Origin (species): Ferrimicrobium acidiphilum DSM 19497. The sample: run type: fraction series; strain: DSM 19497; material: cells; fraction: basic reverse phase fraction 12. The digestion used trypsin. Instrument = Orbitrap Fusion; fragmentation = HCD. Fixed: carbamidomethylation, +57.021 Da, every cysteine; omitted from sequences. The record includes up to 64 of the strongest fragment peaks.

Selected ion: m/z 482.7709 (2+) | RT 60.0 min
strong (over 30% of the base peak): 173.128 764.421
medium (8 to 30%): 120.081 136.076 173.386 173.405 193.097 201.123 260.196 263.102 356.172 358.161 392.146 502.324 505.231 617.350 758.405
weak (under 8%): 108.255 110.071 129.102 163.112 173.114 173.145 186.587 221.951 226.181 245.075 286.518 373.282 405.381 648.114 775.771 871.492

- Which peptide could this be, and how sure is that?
  SLFDELLK
Confidence in the match: confident

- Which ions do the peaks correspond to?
  173.13: a2
764.42: y6
617.35: y5
201.12: b2
505.23: internal LFDE
392.15: internal FDE
502.32: y4
260.20: y2
358.16: internal DEL
263.10: internal FD
120.08: immonium F
373.28: y3
129.10: y1-18
245.08: internal DE

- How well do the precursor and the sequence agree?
  The theoretical value, m/z 482.7711, yields a relative error of -0.5 ppm.

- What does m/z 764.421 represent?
  The ion y6 gives the peak at m/z 764.421; it corresponds to the last 6 residues (FDELLK), charge 1+.

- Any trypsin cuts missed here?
  It has none.